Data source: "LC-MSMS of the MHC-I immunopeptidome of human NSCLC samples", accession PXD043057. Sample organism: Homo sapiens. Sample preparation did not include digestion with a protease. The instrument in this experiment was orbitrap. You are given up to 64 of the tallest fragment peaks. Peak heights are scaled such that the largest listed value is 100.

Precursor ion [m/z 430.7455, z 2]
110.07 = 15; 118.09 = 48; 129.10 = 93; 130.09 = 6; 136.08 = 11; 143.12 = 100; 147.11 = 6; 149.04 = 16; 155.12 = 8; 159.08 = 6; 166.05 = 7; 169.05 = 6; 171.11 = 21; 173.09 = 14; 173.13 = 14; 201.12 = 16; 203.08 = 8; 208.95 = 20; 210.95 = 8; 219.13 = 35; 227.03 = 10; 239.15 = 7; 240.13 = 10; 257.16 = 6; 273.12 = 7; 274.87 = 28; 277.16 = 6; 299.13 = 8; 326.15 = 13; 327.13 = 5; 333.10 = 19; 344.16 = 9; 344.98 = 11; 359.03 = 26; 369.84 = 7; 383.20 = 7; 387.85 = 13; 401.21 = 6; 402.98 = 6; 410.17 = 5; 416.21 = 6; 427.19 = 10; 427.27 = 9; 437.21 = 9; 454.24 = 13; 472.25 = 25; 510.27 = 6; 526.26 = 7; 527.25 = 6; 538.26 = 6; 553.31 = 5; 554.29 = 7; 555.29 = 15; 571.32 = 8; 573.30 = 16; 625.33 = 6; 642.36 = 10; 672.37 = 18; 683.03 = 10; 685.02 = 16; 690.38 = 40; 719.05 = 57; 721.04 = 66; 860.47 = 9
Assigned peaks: 257.16: b2, 401.21: b4, 472.25: b5, 573.30: b6, 672.37: b7, 171.11: y2-H2O, 239.15: b2-H2O, 240.13: b2-NH3, 383.20: b4-H2O, 454.24: b5-H2O, 555.29: b6-H2O
ID: KQGSATVGL
How sure: leaning
Other contenders: AVKQGSATV, doubtful
The evidence is split between these peptides.